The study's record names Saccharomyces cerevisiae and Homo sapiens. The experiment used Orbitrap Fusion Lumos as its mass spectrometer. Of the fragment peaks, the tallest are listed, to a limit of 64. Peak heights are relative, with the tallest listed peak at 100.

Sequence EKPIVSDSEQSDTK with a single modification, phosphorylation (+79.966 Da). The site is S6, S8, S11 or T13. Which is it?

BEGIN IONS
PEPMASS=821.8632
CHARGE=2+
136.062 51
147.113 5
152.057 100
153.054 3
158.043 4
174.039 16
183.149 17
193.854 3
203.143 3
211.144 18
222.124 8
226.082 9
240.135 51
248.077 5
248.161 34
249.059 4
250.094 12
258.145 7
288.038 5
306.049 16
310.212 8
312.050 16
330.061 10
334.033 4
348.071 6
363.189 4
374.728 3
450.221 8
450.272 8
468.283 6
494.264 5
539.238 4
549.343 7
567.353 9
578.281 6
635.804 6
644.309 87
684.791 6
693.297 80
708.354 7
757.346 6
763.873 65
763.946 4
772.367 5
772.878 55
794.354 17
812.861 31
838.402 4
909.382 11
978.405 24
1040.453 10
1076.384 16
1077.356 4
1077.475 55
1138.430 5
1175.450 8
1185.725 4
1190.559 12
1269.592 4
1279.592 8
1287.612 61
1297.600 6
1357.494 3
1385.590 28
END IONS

It sits on S6: EKPIVS[Phospho]DSEQSDTK. With the modification on S6 there is a fit to y_7 at 794.354 and y_8 at 909.382; with it on S8 there is not. y_4 at 450.221, y_7 at 794.354 and y_8 at 909.382 can be explained by S6 but not by S11. What is seen for y_2 at 248.161, y_7 at 794.354 and y_8 at 909.382 fits S6 and does not fit T13.

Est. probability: 99%
Fragment annotation: 147.11 [y_1]; 248.16 [y_2]; 363.19 [y_3]; 450.22 [y_4]; 578.28 [y_5]; 794.35 [y_7]; 909.38 [y_8]; 1076.38 [y_9]; 1175.45 [y_10]; 1385.59 [y_12]; 693.30 [y_12²⁺]; 757.35 [y_13²⁺]; 258.15 [b_2]; 468.28 [b_4]; 567.35 [b_5]; 978.41 [y_9-H3PO4]; 1077.48 [y_10-H3PO4]; 539.24 [y_10-H3PO4²⁺]; 1190.56 [y_11-H3PO4]; 1287.61 [y_12-H3PO4]; 644.31 [y_12-H3PO4²⁺]; 684.79 [y_12-NH3²⁺]; 708.35 [y_13-H3PO4²⁺]; 240.14 [b_2-H2O]; 450.27 [b_4-H2O]; 549.34 [b_5-H2O]; 1297.60 [b_12-H3PO4]; 772.88 [parent-H3PO4²⁺]; 812.86 [parent-H2O²⁺]; 183.15 [internal-PI-CO]; 211.14 [internal-PI]; 310.21 [internal-PIV]